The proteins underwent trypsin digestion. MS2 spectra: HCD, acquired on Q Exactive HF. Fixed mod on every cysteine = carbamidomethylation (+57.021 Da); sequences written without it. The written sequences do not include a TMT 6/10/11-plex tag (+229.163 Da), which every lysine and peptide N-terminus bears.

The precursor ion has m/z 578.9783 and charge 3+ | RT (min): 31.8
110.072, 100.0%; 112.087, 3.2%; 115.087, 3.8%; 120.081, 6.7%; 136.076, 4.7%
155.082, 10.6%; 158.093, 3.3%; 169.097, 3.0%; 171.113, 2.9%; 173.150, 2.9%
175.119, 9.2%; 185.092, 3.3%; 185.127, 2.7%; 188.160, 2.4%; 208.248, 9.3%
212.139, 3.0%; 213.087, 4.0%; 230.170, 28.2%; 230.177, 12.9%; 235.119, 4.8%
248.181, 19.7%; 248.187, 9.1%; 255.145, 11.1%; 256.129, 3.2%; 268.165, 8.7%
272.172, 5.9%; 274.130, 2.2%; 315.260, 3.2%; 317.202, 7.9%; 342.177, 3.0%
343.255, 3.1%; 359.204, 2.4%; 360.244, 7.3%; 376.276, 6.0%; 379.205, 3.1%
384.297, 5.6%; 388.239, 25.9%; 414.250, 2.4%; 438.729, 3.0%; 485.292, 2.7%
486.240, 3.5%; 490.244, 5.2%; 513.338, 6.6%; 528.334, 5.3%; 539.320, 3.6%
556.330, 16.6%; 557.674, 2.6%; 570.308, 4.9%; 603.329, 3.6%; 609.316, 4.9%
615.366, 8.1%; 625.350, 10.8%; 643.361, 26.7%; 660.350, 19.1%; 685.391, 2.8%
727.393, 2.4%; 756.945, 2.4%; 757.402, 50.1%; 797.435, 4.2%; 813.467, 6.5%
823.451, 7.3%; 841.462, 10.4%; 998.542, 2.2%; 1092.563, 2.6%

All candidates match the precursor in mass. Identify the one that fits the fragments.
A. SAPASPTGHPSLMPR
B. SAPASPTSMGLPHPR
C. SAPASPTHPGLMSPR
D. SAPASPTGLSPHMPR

C
How many b and y ions does each candidate match? 10 for A, 9 for B, 15 for C and 9 for D.

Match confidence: almost certain
Assigned peaks:
y1+ 175.119
y2+ 272.172
y3+ 359.204
y4+ 490.244
y5+ 603.329
y6+ 660.350
y7+ 757.402
y7++ 379.205
y10+ 1092.563
b1+ 317.202
b2+ 388.239
b3+ 485.292
b4+ 556.330
b5+ 643.361
b7+ 841.462
y1-NH3+ 158.093
y2-NH3+ 255.145
y3-NH3+ 342.177
y8-H2O++ 438.729
b5-H2O+ 625.350
b7-H2O+ 823.451
a2+ 360.244
a4+ 528.334
a5+ 615.366
a7+ 813.467
internal PG 155.082
internal AP 169.097
internal GL 171.113
internal SP 185.092
internal HP 235.119
internal PAS 256.129
internal PGL 268.165
internal PGLMS 486.240
immonium H 110.072
immonium R-NH3 112.087
whole tag 230.170